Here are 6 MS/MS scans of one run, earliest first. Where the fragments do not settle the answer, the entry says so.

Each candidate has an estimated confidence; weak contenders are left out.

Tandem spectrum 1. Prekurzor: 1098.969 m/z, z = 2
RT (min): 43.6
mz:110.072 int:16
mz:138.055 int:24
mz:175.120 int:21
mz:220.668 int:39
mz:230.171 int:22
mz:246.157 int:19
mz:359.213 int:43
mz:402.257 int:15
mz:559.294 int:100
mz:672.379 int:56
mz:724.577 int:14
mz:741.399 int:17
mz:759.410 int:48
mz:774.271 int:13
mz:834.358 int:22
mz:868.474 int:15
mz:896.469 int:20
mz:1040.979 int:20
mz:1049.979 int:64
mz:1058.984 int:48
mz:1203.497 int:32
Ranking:
1. (tmt)-EAELSHPSS(ph)DSEENEAR selected as M+1 | 0.50
2. (tmt)-EAELSHPS(ph)SDSEENEAR selected as M+1 | 0.45
Species: Mus musculus | Precursor neutral mass: 2195.923 Da (M+1 peak)
Peak labels (best match):
mz:110.072 int:16 "imm. H"
mz:138.055 int:24 "?"
mz:175.120 int:21 "y(1)"
mz:220.668 int:39 "?"
mz:230.171 int:22 "whole tag"
mz:246.157 int:19 "y(2)"
mz:359.213 int:43 "b(1)"
mz:402.257 int:15 "a(2)"
mz:559.294 int:100 "b(3)"
mz:672.379 int:56 "b(4)"
mz:724.577 int:14 "?"
mz:741.399 int:17 "b(5)-18"
mz:759.410 int:48 "b(5)"
mz:774.271 int:13 "?"
mz:834.358 int:22 "y(7)"
mz:868.474 int:15 "a(6)"
mz:896.469 int:20 "b(6)"
mz:1040.979 int:20 "?"
mz:1049.979 int:64 "?"
mz:1058.984 int:48 "?"
mz:1203.497 int:32 "?"

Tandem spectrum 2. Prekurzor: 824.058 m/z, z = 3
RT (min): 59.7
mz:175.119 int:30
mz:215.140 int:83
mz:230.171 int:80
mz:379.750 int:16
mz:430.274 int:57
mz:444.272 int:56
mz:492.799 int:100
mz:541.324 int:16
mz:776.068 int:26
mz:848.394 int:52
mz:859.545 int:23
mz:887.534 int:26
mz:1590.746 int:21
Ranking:
1. (tmt)-GK(tmt)NEPPPM(ox)ES(ph)PFQGEDR selected as M+1 | 0.90
Species: Mus musculus | Precursor neutral mass: 2469.152 Da (M+1 peak) | Order not shown by the fragments: G1-N3, P7-S10, P11-D16
Peak labels:
mz:175.119 int:30 "y(1)"
mz:215.140 int:83 "?"
mz:230.171 int:80 "whole tag"
mz:379.750 int:16 "b(3)^2+"
mz:430.274 int:57 "?"
mz:444.272 int:56 "b(4)^2+"
mz:492.799 int:100 "b(5)^2+"
mz:541.324 int:16 "b(6)^2+"
mz:776.068 int:26 "?"
mz:848.394 int:52 "y(7)"
mz:859.545 int:23 "a(4)"
mz:887.534 int:26 "b(4)"
mz:1590.746 int:21 "?"

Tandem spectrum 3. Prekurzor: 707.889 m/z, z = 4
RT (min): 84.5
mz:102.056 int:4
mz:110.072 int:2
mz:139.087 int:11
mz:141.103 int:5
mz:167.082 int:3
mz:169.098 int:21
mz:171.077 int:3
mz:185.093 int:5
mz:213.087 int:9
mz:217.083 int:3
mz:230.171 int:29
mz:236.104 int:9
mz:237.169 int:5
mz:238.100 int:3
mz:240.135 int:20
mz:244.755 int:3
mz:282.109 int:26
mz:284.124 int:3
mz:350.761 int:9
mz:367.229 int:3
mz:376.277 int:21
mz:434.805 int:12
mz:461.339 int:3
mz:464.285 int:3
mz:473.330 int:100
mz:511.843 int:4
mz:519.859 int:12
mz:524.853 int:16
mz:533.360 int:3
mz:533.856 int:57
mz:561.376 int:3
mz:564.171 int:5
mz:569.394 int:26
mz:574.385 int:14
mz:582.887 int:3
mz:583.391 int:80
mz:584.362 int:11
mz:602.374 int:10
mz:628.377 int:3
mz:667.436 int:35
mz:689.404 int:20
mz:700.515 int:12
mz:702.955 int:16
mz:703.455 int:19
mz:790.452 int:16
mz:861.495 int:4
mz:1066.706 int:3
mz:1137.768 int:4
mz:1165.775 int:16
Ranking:
1. (tmt)-LK(tmt)PAPTVPAAPSS(ph)PDATSEPK(tmt) | 0.85
2. (tmt)-LK(tmt)PAPTVPAAPS(ph)SPDATSEPK(tmt) | 0.15
Species: Mus musculus | Precursor neutral mass: 2827.527 Da | Order not shown by the fragments: L1-K2, P3-A4, P5-T6, P8-A9, P11-D15
Peak labels (best match):
mz:102.056 int:4 "imm. E"
mz:110.072 int:2 "?"
mz:139.087 int:11 "?"
mz:141.103 int:5 "int. PA-28"
mz:167.082 int:3 "int. PS-18"
mz:169.098 int:21 "int. PA"
mz:171.077 int:3 "?"
mz:185.093 int:5 "int. PS"
mz:213.087 int:9 "int. PD"
mz:217.083 int:3 "int. SE"
mz:230.171 int:29 "whole tag"
mz:236.104 int:9 "?"
mz:237.169 int:5 "y(2)^2+"
mz:238.100 int:3 "?"
mz:240.135 int:20 "int. PAA"
mz:244.755 int:3 "?"
mz:282.109 int:26 "?"
mz:284.124 int:3 "int. PDA"
mz:350.761 int:9 "b(2)^2+"
mz:367.229 int:3 "?"
mz:376.277 int:21 "y(1)"
mz:434.805 int:12 "b(4)^2+"
mz:461.339 int:3 "?"
mz:464.285 int:3 "?"
mz:473.330 int:100 "y(2)"
mz:511.843 int:4 "?"
mz:519.859 int:12 "?"
mz:524.853 int:16 "b(6)-18^2+"
mz:533.360 int:3 "?"
mz:533.856 int:57 "b(6)^2+"
mz:561.376 int:3 "?"
mz:564.171 int:5 "int. PSS(ph)PD"
mz:569.394 int:26 "?"
mz:574.385 int:14 "b(7)-18^2+"
mz:582.887 int:3 "?"
mz:583.391 int:80 "b(7)^2+"
mz:584.362 int:11 "y(3)-18"
mz:602.374 int:10 "y(3)"
mz:628.377 int:3 "?"
mz:667.436 int:35 "b(9)^2+"
mz:689.404 int:20 "y(4)"
mz:700.515 int:12 "b(2)"
mz:702.955 int:16 "b(10)^2+"
mz:703.455 int:19 "b(10)^2+ M+1"
mz:790.452 int:16 "y(5)"
mz:861.495 int:4 "y(6)"
mz:1066.706 int:3 "b(6)"
mz:1137.768 int:4 "?"
mz:1165.775 int:16 "b(7)"

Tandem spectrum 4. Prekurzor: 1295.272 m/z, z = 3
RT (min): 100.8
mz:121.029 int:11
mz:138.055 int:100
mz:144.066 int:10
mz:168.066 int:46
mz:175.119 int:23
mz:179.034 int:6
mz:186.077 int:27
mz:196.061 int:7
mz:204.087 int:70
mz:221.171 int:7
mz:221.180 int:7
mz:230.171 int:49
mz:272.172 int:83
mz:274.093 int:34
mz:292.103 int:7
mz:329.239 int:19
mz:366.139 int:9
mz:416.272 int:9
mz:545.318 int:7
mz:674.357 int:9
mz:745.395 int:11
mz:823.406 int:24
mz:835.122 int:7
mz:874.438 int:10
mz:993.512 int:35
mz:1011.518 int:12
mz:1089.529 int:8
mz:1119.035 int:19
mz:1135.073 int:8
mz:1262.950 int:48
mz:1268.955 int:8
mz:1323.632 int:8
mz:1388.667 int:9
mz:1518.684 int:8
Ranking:
1. (tmt)-VSEEAESQQWDTSK(tmt)GDQVSQNGLPAEQGS(ph)PR selected as M+1 | 0.90
Species: Mus musculus | Precursor neutral mass: 3882.794 Da (M+1 peak) | Order not shown by the fragments: S7-Q8, Q9-D11, T12-S29
Peak labels:
mz:121.029 int:11 "?"
mz:138.055 int:100 "?"
mz:144.066 int:10 "?"
mz:168.066 int:46 "?"
mz:175.119 int:23 "y(1)"
mz:179.034 int:6 "?"
mz:186.077 int:27 "?"
mz:196.061 int:7 "?"
mz:204.087 int:70 "?"
mz:221.171 int:7 "?"
mz:221.180 int:7 "?"
mz:230.171 int:49 "whole tag"
mz:272.172 int:83 "y(2)"
mz:274.093 int:34 "?"
mz:292.103 int:7 "?"
mz:329.239 int:19 "b(1)"
mz:366.139 int:9 "?"
mz:416.272 int:9 "b(2)"
mz:545.318 int:7 "b(3)"
mz:674.357 int:9 "b(4)"
mz:745.395 int:11 "b(5)"
mz:823.406 int:24 "y(8)-98"
mz:835.122 int:7 "?"
mz:874.438 int:10 "b(6)"
mz:993.512 int:35 "y(10)-98"
mz:1011.518 int:12 "?"
mz:1089.529 int:8 "b(8)"
mz:1119.035 int:19 "?"
mz:1135.073 int:8 "?"
mz:1262.950 int:48 "?"
mz:1268.955 int:8 "?"
mz:1323.632 int:8 "?"
mz:1388.667 int:9 "?"
mz:1518.684 int:8 "b(11)"

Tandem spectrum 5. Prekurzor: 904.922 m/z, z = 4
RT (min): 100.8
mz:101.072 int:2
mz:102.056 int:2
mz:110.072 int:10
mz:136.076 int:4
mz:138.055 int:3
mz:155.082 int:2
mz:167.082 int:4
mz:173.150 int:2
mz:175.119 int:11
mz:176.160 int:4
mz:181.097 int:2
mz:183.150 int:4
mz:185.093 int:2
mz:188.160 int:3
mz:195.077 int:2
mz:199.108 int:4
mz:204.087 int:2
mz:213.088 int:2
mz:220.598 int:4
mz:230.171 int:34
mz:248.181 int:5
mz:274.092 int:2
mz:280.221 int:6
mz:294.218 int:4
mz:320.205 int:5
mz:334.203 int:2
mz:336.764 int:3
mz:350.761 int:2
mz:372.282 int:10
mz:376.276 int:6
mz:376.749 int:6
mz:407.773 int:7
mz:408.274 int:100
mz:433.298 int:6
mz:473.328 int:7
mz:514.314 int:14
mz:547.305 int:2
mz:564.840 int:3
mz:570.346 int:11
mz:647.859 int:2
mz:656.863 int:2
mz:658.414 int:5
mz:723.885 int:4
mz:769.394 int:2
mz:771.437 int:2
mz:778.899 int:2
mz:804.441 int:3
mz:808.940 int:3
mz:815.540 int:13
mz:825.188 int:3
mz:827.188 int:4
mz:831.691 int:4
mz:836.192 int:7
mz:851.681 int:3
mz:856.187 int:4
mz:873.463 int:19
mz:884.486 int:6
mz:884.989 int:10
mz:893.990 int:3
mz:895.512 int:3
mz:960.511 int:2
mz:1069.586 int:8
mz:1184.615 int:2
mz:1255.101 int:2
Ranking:
1. (tmt)-K(tmt)LDPDTS(ph)DC(cam)T(ph)PEK(tmt)DLT(ph)PTQC(cam)VLR | 0.80
2. (tmt)-K(tmt)LDPDT(ph)SDC(cam)T(ph)PEK(tmt)DLT(ph)PTQC(cam)VLR | 0.15
Species: Mus musculus | Precursor neutral mass: 3615.659 Da
Peak labels (best match):
mz:101.072 int:2 "imm. Q"
mz:102.056 int:2 "imm. E"
mz:110.072 int:10 "?"
mz:136.076 int:4 "?"
mz:138.055 int:3 "?"
mz:155.082 int:2 "?"
mz:167.082 int:4 "?"
mz:173.150 int:2 "?"
mz:175.119 int:11 "y(1)"
mz:176.160 int:4 "?"
mz:181.097 int:2 "int. PT-18"
mz:183.150 int:4 "?"
mz:185.093 int:2 "int. DP-28"
mz:188.160 int:3 "?"
mz:195.077 int:2 "?"
mz:199.108 int:4 "int. PT"
mz:204.087 int:2 "?"
mz:213.088 int:2 "int. DP"
mz:220.598 int:4 "?"
mz:230.171 int:34 "whole tag"
mz:248.181 int:5 "?"
mz:274.092 int:2 "?"
mz:280.221 int:6 "?"
mz:294.218 int:4 "b(1)^2+"
mz:320.205 int:5 "?"
mz:334.203 int:2 "?"
mz:336.764 int:3 "?"
mz:350.761 int:2 "b(2)^2+"
mz:372.282 int:10 "?"
mz:376.276 int:6 "?"
mz:376.749 int:6 "?"
mz:407.773 int:7 "?"
mz:408.274 int:100 "b(3)^2+"
mz:433.298 int:6 "?"
mz:473.328 int:7 "?"
mz:514.314 int:14 "b(5)^2+"
mz:547.305 int:2 "y(4)"
mz:564.840 int:3 "b(6)^2+"
mz:570.346 int:11 "?"
mz:647.859 int:2 "?"
mz:656.863 int:2 "b(8)-98^2+"
mz:658.414 int:5 "?"
mz:723.885 int:4 "?"
mz:769.394 int:2 "?"
mz:771.437 int:2 "y(11)-98^2+"
mz:778.899 int:2 "?"
mz:804.441 int:3 "?"
mz:808.940 int:3 "?"
mz:815.540 int:13 "b(3)"
mz:825.188 int:3 "?"
mz:827.188 int:4 "?"
mz:831.691 int:4 "?"
mz:836.192 int:7 "?"
mz:851.681 int:3 "?"
mz:856.187 int:4 "?"
mz:873.463 int:19 "y(7)"
mz:884.486 int:6 "y(13)-98^2+"
mz:884.989 int:10 "y(13)-98^2+ M+1"
mz:893.990 int:3 "?"
mz:895.512 int:3 "?"
mz:960.511 int:2 "?"
mz:1069.586 int:8 "y(9)-98"
mz:1184.615 int:2 "y(10)-98"
mz:1255.101 int:2 "?"

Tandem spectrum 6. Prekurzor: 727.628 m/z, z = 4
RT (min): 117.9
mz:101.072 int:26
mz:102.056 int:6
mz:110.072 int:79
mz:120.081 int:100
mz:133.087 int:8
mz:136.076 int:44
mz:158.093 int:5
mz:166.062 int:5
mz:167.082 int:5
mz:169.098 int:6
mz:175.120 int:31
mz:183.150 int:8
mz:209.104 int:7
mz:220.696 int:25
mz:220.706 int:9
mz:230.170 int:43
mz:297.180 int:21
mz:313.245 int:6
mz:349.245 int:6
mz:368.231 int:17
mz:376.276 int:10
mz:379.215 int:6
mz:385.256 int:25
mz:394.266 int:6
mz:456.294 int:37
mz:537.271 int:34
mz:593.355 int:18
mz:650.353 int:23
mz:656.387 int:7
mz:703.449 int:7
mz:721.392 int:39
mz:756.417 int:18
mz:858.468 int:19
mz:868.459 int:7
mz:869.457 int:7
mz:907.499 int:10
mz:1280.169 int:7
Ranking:
1. (tmt)-FC(cam)LAFQS(ph)PARPPLASPTYHAPLR selected as M+1 | 0.50
2. (tmt)-FC(cam)LAFQSPARPPLAS(ph)PTYHAPLR selected as M+1 | 0.30
3. (tmt)-FC(cam)LAFQSPARPPLASPT(ph)YHAPLR selected as M+1 | 0.10
Species: Mus musculus | Precursor neutral mass: 2906.483 Da (M+1 peak)
Peak labels (best match):
mz:101.072 int:26 "imm. Q"
mz:102.056 int:6 "?"
mz:110.072 int:79 "imm. H"
mz:120.081 int:100 "imm. F"
mz:133.087 int:8 "?"
mz:136.076 int:44 "imm. Y"
mz:158.093 int:5 "y(1)-17"
mz:166.062 int:5 "?"
mz:167.082 int:5 "?"
mz:169.098 int:6 "int. PA"
mz:175.120 int:31 "y(1)"
mz:183.150 int:8 "?"
mz:209.104 int:7 "int. HA"
mz:220.696 int:25 "?"
mz:220.706 int:9 "?"
mz:230.170 int:43 "whole tag"
mz:297.180 int:21 "y(5)^2+"
mz:313.245 int:6 "?"
mz:349.245 int:6 "a(1)"
mz:368.231 int:17 "y(3)-17"
mz:376.276 int:10 "?"
mz:379.215 int:6 "?"
mz:385.256 int:25 "y(3)"
mz:394.266 int:6 "?"
mz:456.294 int:37 "y(4)"
mz:537.271 int:34 "b(2)"
mz:593.355 int:18 "y(5)"
mz:650.353 int:23 "b(3)"
mz:656.387 int:7 "?"
mz:703.449 int:7 "?"
mz:721.392 int:39 "b(4)"
mz:756.417 int:18 "y(6)"
mz:858.468 int:19 "?"
mz:868.459 int:7 "b(5)"
mz:869.457 int:7 "b(5) M+1"
mz:907.499 int:10 "?"
mz:1280.169 int:7 "?"

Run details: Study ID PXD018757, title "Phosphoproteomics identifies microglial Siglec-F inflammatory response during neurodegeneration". Source species: Mus musculus. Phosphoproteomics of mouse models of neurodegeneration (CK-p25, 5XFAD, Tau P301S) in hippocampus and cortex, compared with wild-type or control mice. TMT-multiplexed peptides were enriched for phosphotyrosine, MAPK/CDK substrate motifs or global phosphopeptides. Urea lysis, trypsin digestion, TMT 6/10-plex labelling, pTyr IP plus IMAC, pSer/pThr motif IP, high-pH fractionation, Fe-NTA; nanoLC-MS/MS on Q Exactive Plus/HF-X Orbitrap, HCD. The sample: method: TMT labelled, phosphopeptide enrichment, LC-MS/MS. Cleaved with trypsin. Fragmentation mode: HCD.